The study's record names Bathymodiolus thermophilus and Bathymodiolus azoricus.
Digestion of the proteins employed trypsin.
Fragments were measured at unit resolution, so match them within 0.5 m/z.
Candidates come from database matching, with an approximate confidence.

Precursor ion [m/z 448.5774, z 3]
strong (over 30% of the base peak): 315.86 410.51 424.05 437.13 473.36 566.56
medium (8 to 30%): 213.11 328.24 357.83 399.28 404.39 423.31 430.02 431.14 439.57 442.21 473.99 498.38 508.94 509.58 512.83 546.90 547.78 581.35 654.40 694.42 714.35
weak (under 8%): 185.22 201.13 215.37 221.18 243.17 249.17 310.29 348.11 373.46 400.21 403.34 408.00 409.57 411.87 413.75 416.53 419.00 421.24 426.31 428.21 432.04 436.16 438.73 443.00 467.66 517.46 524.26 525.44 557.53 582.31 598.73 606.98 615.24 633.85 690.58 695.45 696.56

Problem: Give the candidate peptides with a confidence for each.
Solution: DPDAVTDILTKR
Reliability: 0.99
Lower-ranked matches: nothing close

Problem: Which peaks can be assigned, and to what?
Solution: 185.22: a2; 213.11: b2; 315.86: y5²⁺; 328.24: b3; 357.83: b7²⁺; 373.46: y6²⁺; 399.28: b4; 400.21: b4 iso1; 404.39: y3; 410.51: y11³⁺; 424.05: y7²⁺; 473.36: y8²⁺; 498.38: b5; 508.94: y9²⁺; 517.46: y4; 566.56: y10²⁺; 581.35: b6-H2O; 714.35: b7

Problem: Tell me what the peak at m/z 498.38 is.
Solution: The signal at m/z 498.38 corresponds to b5, namely the first 5 residues (DPDAV), charge 1+.